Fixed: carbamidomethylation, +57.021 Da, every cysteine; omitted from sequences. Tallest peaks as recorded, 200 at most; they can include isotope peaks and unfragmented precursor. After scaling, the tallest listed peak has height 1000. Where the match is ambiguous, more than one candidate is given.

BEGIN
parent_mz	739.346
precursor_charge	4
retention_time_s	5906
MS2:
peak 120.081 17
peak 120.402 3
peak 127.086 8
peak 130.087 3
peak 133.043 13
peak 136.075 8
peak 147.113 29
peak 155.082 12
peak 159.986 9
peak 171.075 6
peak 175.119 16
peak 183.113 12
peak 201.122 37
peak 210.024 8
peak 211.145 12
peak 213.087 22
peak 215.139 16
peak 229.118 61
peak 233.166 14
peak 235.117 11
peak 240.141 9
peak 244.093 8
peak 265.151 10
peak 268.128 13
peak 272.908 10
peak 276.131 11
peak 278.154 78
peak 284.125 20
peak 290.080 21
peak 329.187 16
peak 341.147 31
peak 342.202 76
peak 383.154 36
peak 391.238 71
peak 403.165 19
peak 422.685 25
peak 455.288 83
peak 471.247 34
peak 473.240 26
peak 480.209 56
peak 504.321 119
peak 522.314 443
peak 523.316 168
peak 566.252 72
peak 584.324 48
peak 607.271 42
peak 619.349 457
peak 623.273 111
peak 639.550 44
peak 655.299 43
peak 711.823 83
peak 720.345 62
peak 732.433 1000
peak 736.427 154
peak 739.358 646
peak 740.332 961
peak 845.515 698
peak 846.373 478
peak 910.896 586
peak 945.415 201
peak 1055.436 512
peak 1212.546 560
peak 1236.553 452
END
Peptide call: GPEGPQGPP[Oxidation]GHQGPP[Oxidation]GPDECEILDIIMK
Match probability: 65%
Competing matches: none in contention
Neutral mass: 2953.355 Da
Annotation:
- a2, 127.09
- y1-NH3, 130.09
- imm(C(cam)), 133.04
- y1, 147.11
- b2, 155.08
- int P[Oxidation]G, 171.08
- int LD-CO, 201.12
- int PD, 213.09
- int LD, 229.12
- int GPP[Oxidation], 268.13
- y2, 278.15
- b3, 284.13
- int EC, 290.08
- b4, 341.15
- int ILD, 342.20
- int P[Oxidation]GPD, 383.15
- y3, 391.24
- int CEI, 403.17
- int ILDI, 455.29
- int EILD, 471.25
- int DIIM, 473.24
- int PP[Oxidation]GPD, 480.21
- y4, 504.32
- b6, 566.25
- y5, 619.35
- b7, 623.27
- b14 2+, 655.30
- b15 2+, 711.82
- y6, 732.43
- y7, 845.52
- b18 2+, 846.37
- b19 2+, 910.90
- b21 2+, 1055.44
- b13, 1212.55

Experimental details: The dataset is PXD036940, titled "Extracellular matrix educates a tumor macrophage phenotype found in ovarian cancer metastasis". The analysed material came from Homo sapiens. Conditions of this sample: clinical group: ovarian cancer metastasis; extract: ECM enrichment, urea solubilization, trypsin digest. For digestion, trypsin was used. The experiment used Q Exactive as its mass spectrometer.